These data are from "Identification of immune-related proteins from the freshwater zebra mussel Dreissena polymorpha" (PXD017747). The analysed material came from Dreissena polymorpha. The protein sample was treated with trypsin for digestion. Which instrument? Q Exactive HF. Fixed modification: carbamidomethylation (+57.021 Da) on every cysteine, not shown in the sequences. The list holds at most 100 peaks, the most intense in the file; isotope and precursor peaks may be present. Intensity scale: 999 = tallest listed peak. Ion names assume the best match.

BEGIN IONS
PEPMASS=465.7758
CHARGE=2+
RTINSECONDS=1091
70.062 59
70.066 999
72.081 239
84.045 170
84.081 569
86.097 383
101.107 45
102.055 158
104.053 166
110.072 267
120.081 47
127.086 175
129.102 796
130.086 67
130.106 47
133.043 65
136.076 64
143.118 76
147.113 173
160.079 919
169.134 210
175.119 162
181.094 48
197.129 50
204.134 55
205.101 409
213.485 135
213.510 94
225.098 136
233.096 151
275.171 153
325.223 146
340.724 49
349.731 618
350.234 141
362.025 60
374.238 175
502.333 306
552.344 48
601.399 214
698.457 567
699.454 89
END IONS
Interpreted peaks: y(1) = 147.113, y(3) = 275.171, y(4) = 374.238, y(5) = 502.333, y(6) = 601.399, y(7) = 698.457, y(7)++ = 349.731, b(2) = 233.096, y(1)-H2O = 129.102, y(1)-NH3 = 130.086, a(2) = 205.101, int PV-CO = 169.134, int PV = 197.129, int PVK = 325.223, imm(P) = 70.066, imm(V) = 72.081, imm(K-NH3) = 84.081, imm(K) = 101.107, imm(M) = 104.053, y(1)-H2O isotope = 130.106, y(7)++ isotope = 350.234
Candidates:
#1 MTPVKVGAK, probability 99%
Elemental formula: C41H75N11O11S; Precursor mass error: +0.2 ppm; Share of listed intensity explained: 66%; Cleavages seen: 6 of 8; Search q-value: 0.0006; Measured neutral mass: 929.537 Da